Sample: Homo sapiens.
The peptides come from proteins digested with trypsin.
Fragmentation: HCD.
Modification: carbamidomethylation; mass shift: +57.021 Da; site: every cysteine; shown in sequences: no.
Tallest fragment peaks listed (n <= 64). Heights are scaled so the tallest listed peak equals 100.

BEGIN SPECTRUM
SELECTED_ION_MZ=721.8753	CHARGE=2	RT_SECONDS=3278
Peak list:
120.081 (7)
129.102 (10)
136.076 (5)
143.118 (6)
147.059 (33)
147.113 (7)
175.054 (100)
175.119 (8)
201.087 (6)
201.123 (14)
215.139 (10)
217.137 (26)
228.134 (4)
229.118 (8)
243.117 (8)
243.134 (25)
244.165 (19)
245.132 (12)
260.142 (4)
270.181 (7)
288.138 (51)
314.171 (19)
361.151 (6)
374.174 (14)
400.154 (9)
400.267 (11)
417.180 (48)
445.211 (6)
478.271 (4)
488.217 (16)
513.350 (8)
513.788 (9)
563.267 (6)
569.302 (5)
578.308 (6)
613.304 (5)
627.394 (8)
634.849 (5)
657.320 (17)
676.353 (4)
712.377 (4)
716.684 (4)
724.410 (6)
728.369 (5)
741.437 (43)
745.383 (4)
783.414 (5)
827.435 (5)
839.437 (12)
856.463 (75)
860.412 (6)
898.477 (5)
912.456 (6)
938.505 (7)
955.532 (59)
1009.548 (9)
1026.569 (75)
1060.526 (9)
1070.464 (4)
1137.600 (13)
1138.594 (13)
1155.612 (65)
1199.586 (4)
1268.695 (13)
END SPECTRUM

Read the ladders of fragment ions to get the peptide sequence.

In neutral form, the 2+ precursor at m/z 721.8753 has a mass of 1441.736 Da.

Reading from the C-terminal end, the y series starts at water plus a proton (19.018):
y1 147.113: +128.095 = K
y2 244.165: +97.052 = P
y3 400.267: +156.102 = R
y4 513.350: +113.083 = L/I
y5 627.394: +114.044 = N
y6 741.437: +114.043 = N
y7 856.463: +115.026 = D
y8 955.532: +99.069 = V
y9 1026.569: +71.037 = A
y10 1155.612: +129.043 = E
y11 1268.695: +113.083 = L/I
Gap from the last y ion to MH+: 174.05 = a gap consistent with S + S

The b series is read from the N-terminus and starts from a proton (1.007):
b(n) 175.054: +174.047 = a gap consistent with S + S
b(n) 288.138: +113.084 = L/I
b(n) 417.180: +129.042 = E
b(n) 488.217: +71.037 = A
b(n) 1199.586: +711.369 = a stretch that the mass alone does not identify
MH+ less water exceeds the last b ion by 225.15, corresponding to a gap consistent with K + P

Reading, N- to C-terminus: [174.047]LEAVDNNLRPK (unresolved stretches are given as masses). L stands for leucine or isoleucine, which have the same mass.

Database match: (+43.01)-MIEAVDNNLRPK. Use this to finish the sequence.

Gap 174.047 -> (+43.01)-M (174.046)
Peptide mass: 1441.735 Da (calculated).

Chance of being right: 0.99
Fragment matches: 147.113 -> y1; 244.165 -> y2; 400.267 -> y3; 513.350 -> y4; 627.394 -> y5; 741.437 -> y6; 856.463 -> y7; 955.532 -> y8; 478.271 -> y8++; 1026.569 -> y9; 513.788 -> y9++; 1155.612 -> y10; 578.308 -> y10++; 1268.695 -> y11; 634.849 -> y11++; 175.054 -> b1; 288.138 -> b2; 417.180 -> b3; 488.217 -> b4; 1199.586 -> b10; 129.102 -> y1-H2O; 724.410 -> y6-NH3; 839.437 -> y7-NH3; 938.505 -> y8-NH3; 1009.548 -> y9-NH3; 1137.600 -> y10-H2O; 1138.594 -> y10-NH3; 569.302 -> y10-H2O++; 147.059 -> a1; 260.142 -> a2; 201.087 -> internal EA; 215.139 -> internal IE-CO; 228.134 -> internal NL; 243.134 -> internal IE; 314.171 -> internal IEA